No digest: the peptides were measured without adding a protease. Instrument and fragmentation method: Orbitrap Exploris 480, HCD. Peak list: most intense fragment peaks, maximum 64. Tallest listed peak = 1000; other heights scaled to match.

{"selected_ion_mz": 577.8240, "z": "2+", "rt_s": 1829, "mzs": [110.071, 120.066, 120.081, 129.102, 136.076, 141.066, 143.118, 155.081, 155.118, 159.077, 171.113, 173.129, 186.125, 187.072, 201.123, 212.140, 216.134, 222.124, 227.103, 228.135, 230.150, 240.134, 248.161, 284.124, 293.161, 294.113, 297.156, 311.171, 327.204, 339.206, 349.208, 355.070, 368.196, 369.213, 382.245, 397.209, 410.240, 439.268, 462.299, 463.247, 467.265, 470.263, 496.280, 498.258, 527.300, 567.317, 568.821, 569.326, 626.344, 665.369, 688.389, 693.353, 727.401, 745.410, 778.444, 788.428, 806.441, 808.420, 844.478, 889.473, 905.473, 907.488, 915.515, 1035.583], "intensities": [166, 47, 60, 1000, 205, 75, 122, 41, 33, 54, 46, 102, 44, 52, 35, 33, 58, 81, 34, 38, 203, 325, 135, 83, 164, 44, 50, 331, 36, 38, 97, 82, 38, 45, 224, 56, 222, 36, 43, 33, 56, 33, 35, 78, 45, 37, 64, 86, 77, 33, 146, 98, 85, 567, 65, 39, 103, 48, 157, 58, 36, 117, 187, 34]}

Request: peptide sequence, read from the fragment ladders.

Precursor: m/z 577.8240; charge: 2+; neutral mass: 1153.633 Da.

y series, C-terminal residue first, counted from water plus a proton (19.018):
y1 120.066: +101.048 = T
y2 248.161: +128.095 = K
y3 349.208: +101.047 = T
y 688.389: +339.181 = an unresolved gap
y 745.410: +57.021 = G
y 844.478: +99.068 = V
y 915.515: +71.037 = A
The last y ion falls 239.13 short of MH+, which corresponds to an unresolved gap

From a start of one proton (1.007), the b ions read from the N-terminal end:
b 240.134: +239.127 = an unresolved gap
b 311.171: +71.037 = A
b 410.240: +99.069 = V
b 467.265: +57.025 = G
b 693.353: +226.088 = possibly E + P
b 806.441: +113.088 = L/I
b 907.488: +101.047 = T
b 1035.583: +128.095 = K
What is left from the last b ion to MH+ less water: 101.05 = T

Putting the steps together: <239.127>AVG<226.088>LTKT. This is not a full sequence. L stands for leucine or isoleucine, which have the same mass.

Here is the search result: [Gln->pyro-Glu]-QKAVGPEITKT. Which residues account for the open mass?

[Gln->pyro-Glu]-QK accounts for the 239.127 gap (calc. 239.127).
PE accounts for the 226.088 gap (calc. 226.095).
The whole peptide comes to 1153.634 Da, against 1153.633 measured.

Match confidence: near certain
Peak annotations: y1 120.066 | internal AV-CO 143.118 | internal GP 155.081 | internal AV 171.113 | a2 212.140 | b2-H2O 222.124 | internal PE 227.103 | internal AVG 228.135 | y2-H2O 230.150 | b2 240.134 | y2 248.161 | internal GPE 284.124 | b3-H2O 293.161 | b3 311.171 | y3 349.208 | a4 382.245 | internal GPEI 397.209 | b4 410.240 | a5 439.268 | b5 467.265 | precursor-H2O²⁺ 568.821 | internal PEITK 569.326 | y6 688.389 | b7 693.353 | y7-H2O 727.401 | y7 745.410 | a8 778.444 | b8-H2O 788.428 | b8 806.441 | y8 844.478 | b9-H2O 889.473 | b9 907.488 | y9 915.515 | b10 1035.583